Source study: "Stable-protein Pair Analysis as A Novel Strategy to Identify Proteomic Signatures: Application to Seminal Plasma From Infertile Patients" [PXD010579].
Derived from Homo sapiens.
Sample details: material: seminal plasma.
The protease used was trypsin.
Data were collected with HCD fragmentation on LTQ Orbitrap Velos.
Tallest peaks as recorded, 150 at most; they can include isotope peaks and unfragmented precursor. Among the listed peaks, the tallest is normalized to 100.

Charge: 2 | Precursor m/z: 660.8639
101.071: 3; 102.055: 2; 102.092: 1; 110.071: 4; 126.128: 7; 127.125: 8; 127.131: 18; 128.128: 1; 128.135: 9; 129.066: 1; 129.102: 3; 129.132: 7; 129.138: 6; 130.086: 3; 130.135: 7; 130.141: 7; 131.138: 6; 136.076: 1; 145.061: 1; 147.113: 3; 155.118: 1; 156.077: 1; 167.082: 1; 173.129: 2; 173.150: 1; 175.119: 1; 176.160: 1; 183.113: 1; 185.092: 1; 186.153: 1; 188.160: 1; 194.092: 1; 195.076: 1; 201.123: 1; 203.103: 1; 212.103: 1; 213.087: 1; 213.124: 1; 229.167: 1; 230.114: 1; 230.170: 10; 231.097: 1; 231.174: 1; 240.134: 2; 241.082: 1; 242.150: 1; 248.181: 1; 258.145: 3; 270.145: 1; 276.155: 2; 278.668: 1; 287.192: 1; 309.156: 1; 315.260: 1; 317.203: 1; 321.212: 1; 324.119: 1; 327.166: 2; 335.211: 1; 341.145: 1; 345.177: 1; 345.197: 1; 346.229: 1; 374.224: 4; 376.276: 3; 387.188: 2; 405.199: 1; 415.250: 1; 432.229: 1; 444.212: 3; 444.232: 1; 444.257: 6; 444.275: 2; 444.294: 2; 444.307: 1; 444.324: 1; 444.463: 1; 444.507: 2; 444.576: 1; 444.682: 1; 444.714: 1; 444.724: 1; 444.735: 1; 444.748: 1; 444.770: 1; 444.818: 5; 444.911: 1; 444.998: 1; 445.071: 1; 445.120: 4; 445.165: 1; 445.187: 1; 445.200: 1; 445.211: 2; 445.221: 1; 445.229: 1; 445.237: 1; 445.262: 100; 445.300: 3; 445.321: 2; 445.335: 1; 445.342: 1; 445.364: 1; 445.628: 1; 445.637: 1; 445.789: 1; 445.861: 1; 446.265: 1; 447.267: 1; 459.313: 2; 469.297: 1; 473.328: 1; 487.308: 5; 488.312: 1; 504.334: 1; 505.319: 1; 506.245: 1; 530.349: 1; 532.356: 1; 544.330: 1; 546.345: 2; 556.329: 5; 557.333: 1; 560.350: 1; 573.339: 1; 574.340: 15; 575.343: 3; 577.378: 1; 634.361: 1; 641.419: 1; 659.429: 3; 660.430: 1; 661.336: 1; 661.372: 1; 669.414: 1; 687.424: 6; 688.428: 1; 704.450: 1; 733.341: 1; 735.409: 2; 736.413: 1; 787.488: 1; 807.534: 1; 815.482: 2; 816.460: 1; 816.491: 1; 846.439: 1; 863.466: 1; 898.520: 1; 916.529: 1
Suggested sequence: GSISIQTEEK[TMT6plex]
Estimated probability: 75%
Not ruled out: other [25%]
Neutral mass: 1319.713 Da
Peak labels: imm Q (101.071), imm E (102.055), reporter ion (126.128), reporter ion (127.125), reporter ion (127.131), reporter ion (128.128), reporter ion (128.135), reporter ion (129.132), reporter ion (129.138), reporter ion (130.135), reporter ion (130.141), reporter ion (131.138), b2 (145.061), intact tag (230.170), intact tag iso1 (231.174), b3-H2O (240.134), b3 (258.145), b4-H2O (327.166), b4 (345.177), y1 (376.276), y5++ (432.229), y2-H2O (487.308), y2-H2O iso1 (488.312), y2 (505.319), y3 (634.361), y4 (735.409), y4 iso1 (736.413), y5-NH3 (846.439), y5 (863.466)